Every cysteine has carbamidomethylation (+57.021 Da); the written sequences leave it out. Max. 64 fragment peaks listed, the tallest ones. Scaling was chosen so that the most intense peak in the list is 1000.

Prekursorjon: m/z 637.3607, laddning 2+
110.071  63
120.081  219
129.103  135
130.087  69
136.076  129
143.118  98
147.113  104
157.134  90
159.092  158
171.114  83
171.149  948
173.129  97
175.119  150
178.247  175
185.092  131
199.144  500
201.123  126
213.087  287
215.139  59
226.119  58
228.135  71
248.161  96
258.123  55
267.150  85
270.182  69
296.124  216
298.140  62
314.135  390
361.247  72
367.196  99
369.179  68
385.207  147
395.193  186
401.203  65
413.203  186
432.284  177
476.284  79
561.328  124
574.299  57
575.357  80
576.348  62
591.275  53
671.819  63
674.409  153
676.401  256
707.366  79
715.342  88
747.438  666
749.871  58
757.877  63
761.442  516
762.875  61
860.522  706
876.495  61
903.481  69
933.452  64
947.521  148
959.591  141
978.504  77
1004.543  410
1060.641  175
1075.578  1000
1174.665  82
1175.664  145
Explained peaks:
m/z 147.11: y1 +K
m/z 248.16: y2 +T
m/z 361.25: y3 +L
m/z 432.28: y4 +A
m/z 561.33: y5 +E
m/z 674.41: y6 +L
m/z 761.44: y7 +S
m/z 947.52: y8 +W
m/z 1004.54: y9 +G
m/z 1075.58: y10 +A
m/z 199.14: b2 +VV
m/z 270.18: b3 +A
m/z 129.10: y1-H2O
m/z 130.09: y1-NH3
m/z 171.15: a2
m/z 143.12: internal-VA-CO
m/z 171.11: internal-VA
m/z 173.13: internal-SL-CO
m/z 201.12: internal-SL
m/z 215.14: internal-LT
m/z 228.14: internal-VAG
m/z 401.20: internal-SLEA
m/z 159.09: Imm-W
Proposed peptide: VVAGWSLEALTK (near certain, 99%)
PTMs: none
Elemental formula: C59H96N14O17
Mass error: -0.7 ppm
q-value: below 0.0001
Neutral mass: 1272.707 Da

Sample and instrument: The sample was taken from Moorella thermoacetica ATCC 39073. Conditions of this sample: strain: ATCC 39073. Digestion: trypsin. Instrument = Orbitrap Fusion Lumos; fragmentation = HCD.